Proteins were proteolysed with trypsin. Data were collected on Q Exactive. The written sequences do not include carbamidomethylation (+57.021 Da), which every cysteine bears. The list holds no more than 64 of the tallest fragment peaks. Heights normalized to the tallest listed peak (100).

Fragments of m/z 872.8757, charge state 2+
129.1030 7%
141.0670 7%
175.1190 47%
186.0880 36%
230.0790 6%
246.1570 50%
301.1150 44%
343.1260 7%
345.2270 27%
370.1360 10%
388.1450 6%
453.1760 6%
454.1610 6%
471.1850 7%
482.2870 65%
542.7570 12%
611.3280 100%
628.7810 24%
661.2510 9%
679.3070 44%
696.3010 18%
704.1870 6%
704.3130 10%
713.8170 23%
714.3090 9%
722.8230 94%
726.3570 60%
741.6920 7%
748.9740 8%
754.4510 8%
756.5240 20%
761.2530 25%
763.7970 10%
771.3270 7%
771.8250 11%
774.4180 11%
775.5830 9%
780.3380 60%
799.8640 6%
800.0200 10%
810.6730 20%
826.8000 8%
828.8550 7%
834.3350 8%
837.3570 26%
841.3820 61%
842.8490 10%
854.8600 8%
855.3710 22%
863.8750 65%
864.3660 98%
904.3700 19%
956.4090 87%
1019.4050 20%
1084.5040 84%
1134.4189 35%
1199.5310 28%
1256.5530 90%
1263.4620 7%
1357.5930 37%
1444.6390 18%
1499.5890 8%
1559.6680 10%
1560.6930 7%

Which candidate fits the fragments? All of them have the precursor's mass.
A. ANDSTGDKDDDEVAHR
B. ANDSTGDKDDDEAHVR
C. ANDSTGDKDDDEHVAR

C (ANDSTGDKDDDEHVAR). b and y ions with a match: 26 for A, 26 for B and 29 for C.

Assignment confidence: 99%
Labelled peaks: y1 (175.1190), y2 (246.1570), y3 (345.2270), y4 (482.2870), y5 (611.3280), y6 (726.3570), y7 (841.3820), y8 (956.4090), y9 (1084.5040), y9^2 (542.7570), y10 (1199.5310), y11 (1256.5530), y11^2 (628.7810), y12 (1357.5930), y12^2 (679.3070), y13 (1444.6390), y13^2 (722.8230), y14 (1559.6680), y14^2 (780.3380), y15^2 (837.3570), b2 (186.0880), b3 (301.1150), b4 (388.1450), b7 (661.2510), b9 (904.3700), b10 (1019.4050), b11 (1134.4189), b12 (1263.4620), b14 (1499.5890), y13-18^2 (713.8170), y13-17^2 (714.3090), y14-17^2 (771.8250), y15-17^2 (828.8550), b4-18 (370.1360), b5-18 (471.1850), b8-18 (771.3270), precursor-18^2 (863.8750), precursor-17^2 (864.3660), int ND (230.0790)